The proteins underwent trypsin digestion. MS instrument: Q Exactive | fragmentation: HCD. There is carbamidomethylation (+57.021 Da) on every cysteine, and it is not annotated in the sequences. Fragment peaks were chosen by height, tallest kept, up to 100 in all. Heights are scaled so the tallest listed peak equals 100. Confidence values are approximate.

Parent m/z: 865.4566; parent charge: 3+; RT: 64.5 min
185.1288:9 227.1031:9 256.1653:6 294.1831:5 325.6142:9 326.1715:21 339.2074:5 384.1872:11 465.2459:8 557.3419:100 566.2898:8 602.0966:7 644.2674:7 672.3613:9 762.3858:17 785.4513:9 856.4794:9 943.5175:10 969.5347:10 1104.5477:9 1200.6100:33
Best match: AIATEPEVLLLDEPCSALDPIATR (90%)
PTMs: only the fixed ones; Calculated monoisotopic mass: 2593.3309 Da; Precursor mass error: +6.6 ppm; Matched intensity: 73%; Observed mass: 2593.348 Da; Order not shown by the fragments: A1-I2, T4-E13, P14-C15, P20-R24
What each peak is: 557.34: y5 | 1200.61: y11 | 326.17: internal-PEV | 943.52: y9 | 856.48: y8 | 185.13: b2 | 227.10: internal-EP | 672.36: y6 | 785.45: y7 | 644.27: internal-PCSALD | 256.17: b3 | 339.21: b4-18